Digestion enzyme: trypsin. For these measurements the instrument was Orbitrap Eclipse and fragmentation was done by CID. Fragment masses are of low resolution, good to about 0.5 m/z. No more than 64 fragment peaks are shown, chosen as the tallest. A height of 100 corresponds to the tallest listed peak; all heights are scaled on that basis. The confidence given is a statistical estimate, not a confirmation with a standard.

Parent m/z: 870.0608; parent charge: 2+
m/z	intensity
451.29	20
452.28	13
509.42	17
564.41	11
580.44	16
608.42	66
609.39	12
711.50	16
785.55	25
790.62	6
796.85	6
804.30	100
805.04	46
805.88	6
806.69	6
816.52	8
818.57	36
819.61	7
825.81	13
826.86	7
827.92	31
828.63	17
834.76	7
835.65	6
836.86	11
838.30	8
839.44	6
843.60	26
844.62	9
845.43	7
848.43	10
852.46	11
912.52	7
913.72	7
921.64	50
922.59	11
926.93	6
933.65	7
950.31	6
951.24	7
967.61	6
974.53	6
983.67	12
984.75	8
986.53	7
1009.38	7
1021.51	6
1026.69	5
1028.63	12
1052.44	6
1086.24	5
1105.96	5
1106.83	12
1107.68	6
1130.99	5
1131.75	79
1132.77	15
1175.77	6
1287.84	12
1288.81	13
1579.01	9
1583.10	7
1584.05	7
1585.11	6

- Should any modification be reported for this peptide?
  Reportable modification: yes; a TMTpro tag on the N-terminus and a TMTpro tag on K10.

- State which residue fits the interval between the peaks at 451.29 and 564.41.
  gap=113.12; residue=leucine or isoleucine (L/I); residue mass=113.08

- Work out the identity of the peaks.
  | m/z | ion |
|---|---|
| 451.29 | y1 +K[+304.2071] |
| 564.41 | y2 +I |
| 711.50 | y3 +F |
| 921.64 | y5 +PI |
| 1131.75 | y7 +PI |
| 1287.84 | y9 +GV |
| 452.28 | b1 +[+304.2071]-F |
| 509.42 | b2 +G |
| 608.42 | b3 +V |
| 818.57 | b5 +PI |
| 1028.63 | b7 +PI |
| 1175.77 | b8 +F |
| 1288.81 | b9 +I |
| 580.44 | a3 |
| 790.62 | a5 |
| 609.39 | b3 iso1 |
| 819.61 | b5 iso1 |
| 922.59 | y5 iso1 |
| 1132.77 | y7 iso1 |

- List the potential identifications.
  [+304.2071]-FGVPIPIFIK[+304.2071]
Estimated confidence: 0.99

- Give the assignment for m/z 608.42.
  What appears at m/z 608.42 is b3, namely the first 3 residues (FGV), charge 1+.

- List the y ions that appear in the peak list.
  y1, y2, y3, y5, y7 and y9.